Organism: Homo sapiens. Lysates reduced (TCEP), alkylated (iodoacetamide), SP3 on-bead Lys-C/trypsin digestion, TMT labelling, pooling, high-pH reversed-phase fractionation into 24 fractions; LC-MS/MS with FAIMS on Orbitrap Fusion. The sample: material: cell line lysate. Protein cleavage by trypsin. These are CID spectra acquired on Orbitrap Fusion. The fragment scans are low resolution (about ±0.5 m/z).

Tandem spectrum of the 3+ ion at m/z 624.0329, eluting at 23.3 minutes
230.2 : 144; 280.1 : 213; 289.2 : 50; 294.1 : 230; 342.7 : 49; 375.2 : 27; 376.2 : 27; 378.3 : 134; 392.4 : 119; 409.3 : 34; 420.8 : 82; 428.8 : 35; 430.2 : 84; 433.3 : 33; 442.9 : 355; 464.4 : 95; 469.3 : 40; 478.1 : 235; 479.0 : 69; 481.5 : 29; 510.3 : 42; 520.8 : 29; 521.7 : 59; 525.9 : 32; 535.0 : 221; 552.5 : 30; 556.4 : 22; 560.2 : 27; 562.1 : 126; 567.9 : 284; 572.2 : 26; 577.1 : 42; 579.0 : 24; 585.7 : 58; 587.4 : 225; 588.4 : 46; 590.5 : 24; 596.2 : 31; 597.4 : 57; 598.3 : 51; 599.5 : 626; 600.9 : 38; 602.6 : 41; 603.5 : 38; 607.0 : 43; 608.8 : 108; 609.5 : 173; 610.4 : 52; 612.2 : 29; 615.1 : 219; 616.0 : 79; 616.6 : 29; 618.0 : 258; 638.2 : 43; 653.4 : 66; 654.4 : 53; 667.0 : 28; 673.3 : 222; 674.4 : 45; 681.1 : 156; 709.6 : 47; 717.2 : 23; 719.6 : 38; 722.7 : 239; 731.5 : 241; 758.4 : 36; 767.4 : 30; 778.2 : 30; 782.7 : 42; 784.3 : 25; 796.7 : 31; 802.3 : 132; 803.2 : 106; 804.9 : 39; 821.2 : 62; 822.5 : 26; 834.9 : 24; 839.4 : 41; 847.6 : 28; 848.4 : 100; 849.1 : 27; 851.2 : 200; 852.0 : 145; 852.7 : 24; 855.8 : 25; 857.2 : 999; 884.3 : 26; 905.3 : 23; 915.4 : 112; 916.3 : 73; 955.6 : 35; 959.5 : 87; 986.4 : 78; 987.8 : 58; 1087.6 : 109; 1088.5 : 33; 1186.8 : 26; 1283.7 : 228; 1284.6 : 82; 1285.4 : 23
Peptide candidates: {"(tmt)-K(tmt)PVTALEYTFSR": "very strong, 99%"}
Formula: C81[13C]8H142N18[15N]2O23
Mass error: +0.2 ppm
Matched intensity: 42%
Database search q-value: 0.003
From protein: Sodium/potassium-transporting ATPase subunit beta-3 (ATP1B3, P54709)
Location: 86-97
Cleavage: one end was not made by the enzyme
Order not shown by the fragments: P2-V3
Labelled peaks: [(409.3, "y3"), (510.3, "y4"), (673.3, "y5"), (802.3, "y6"), (915.4, "y7"), (986.4, "y8"), (1087.6, "y9"), (1283.7, "y11"), (587.4, "b1"), (294.1, "b1++"), (392.4, "b3++"), (442.9, "b4++"), (955.6, "b5"), (478.1, "b5++"), (535.0, "b6++"), (599.5, "b7++"), (681.1, "b8++"), (731.5, "b9++"), (804.9, "b10++"), (848.4, "b11++"), (618.0, "precursor-H2O+++"), (588.4, "b1 M+1"), (674.4, "y5 M+1"), (916.3, "y7 M+1"), (1088.5, "y9 M+1"), (1284.6, "y11 M+1")]